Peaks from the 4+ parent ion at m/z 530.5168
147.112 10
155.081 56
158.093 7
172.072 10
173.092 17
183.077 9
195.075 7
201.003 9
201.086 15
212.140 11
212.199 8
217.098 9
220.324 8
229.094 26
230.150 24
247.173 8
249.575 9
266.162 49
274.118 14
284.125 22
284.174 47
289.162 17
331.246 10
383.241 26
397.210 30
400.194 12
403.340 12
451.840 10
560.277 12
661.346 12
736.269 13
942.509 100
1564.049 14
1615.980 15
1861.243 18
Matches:
1) AAEAGGNFETTKPGELYVHK (60%)
Assigned peaks:
147.112,y1
229.094,internal GGN
266.162,y2-H2O
284.125,internal PGE
284.174,y2
383.241,y3
397.210,internal PGEL
942.509,y8

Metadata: The sample comes from Mus musculus. Sample conditions: material: heart mitochondria; extract: digitonin, BN-PAGE gel slices. Proteins were cut into peptides with trypsin. Data acquired on Q Exactive. Note that fragments of known charge are reported as if singly charged.